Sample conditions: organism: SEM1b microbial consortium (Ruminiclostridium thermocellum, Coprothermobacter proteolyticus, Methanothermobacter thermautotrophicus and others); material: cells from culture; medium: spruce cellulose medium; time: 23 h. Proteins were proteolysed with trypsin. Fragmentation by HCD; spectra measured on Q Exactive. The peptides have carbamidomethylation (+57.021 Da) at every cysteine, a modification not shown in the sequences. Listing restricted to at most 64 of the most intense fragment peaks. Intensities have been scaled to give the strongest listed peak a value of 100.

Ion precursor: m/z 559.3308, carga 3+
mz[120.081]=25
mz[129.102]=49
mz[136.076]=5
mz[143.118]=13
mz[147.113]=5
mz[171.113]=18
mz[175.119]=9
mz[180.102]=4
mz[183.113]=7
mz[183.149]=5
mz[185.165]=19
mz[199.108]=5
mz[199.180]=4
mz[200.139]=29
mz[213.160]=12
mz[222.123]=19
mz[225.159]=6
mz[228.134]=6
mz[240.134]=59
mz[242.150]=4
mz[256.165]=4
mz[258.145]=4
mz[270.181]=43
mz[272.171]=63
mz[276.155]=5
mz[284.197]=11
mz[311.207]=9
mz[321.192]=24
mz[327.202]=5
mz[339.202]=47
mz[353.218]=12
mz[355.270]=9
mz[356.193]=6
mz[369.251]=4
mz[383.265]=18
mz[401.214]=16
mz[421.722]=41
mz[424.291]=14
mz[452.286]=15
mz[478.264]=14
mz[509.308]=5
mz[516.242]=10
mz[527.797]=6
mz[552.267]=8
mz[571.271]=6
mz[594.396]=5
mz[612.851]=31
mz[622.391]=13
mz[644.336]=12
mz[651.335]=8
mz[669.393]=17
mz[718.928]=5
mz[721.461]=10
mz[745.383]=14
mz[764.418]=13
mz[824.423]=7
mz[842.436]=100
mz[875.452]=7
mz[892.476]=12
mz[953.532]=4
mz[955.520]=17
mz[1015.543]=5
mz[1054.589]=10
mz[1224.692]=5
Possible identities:
1. (pyro)-QKVIGIVLPTKDEPR (0.99)
Modified residues: cyclisation to pyroglutamate on the N-terminus; Precursor mass error: +2.2 ppm; Backbone bonds with an ion: 13 of 14; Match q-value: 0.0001; From protein: Periplasmic sugar-binding protein (rbsB, B5Y8T2); Organism: Coprothermobacter proteolyticus; Neutral mass: 1674.971 Da; Order not shown by the fragments: Q1-K2
Fragment annotation: int(IG-CO) 143.118; int(IG) 171.113; y1 175.119; int(VI-CO) 185.165; int(PT) 199.108; int(VI) 213.160; b2-H2O 222.123; b2 240.134; int(VIG) 270.181; y2 272.171; int(IGI) 284.197; a3 311.207; b3-H2O 321.192; int(PTK) 327.202; b3 339.202; int(VIGI) 383.265; y3 401.214; y7++ 421.722; a4 424.291; b4 452.286; y8++ 478.264; b5 509.308; y4 516.242; y9++ 527.797; int(PTKDE) 571.271; a6 594.396; y11++ 612.851; b6 622.391; y5 644.336; y12++ 669.393; y13++ 718.928; b7 721.461; y6 745.383; y7-H2O 824.423; y7 842.436; y8 955.520; y9 1054.589; y11 1224.692